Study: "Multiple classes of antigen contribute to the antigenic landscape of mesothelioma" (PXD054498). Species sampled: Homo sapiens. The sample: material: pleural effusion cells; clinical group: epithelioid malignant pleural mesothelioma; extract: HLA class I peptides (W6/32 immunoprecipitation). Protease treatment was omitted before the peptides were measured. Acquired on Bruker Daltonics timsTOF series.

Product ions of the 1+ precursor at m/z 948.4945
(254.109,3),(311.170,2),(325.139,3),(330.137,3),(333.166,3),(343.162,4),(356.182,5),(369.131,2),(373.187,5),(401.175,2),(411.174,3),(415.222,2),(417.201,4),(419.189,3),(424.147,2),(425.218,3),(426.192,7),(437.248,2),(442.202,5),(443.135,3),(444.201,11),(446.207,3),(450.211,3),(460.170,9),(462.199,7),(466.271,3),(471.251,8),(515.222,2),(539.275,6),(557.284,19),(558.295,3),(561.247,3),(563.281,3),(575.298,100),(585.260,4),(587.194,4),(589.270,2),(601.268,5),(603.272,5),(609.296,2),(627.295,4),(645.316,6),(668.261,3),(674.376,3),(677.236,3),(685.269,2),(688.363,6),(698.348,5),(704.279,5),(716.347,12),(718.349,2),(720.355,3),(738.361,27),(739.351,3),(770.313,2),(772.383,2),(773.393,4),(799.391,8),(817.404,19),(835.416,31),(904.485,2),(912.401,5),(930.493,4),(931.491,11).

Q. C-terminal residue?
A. Residue: leucine or isoleucine (L/I).

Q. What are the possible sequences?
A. LPYPSSATL, firm, 99%

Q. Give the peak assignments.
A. 575.298: y6; 835.416: y8; 738.361: y7; 817.404: b8; 557.284: y6-18; 716.347: b7; 444.201: internal-PSSAT; 931.491: precursor-17; 471.251: b4; 799.391: b8-18; 645.316: b6; 688.363: a7; 603.272: internal-PYPSSA; 698.348: b7-18; 930.493: precursor-18; 627.295: b6-18; 343.162: internal-PSSA; 558.295: b5; 720.355: y7-18

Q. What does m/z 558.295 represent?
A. m/z 558.295: b5, the first 5 residues (LPYPS), charge 1+.

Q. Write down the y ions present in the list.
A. y6, y7 and y8.

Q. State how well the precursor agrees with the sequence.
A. From the calculated m/z, 948.5037, an error of -9.7 ppm follows.

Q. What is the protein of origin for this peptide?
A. Homeodomain-interacting protein kinase 3 (HIPK3, Q9H422), residues 1119 to 1127.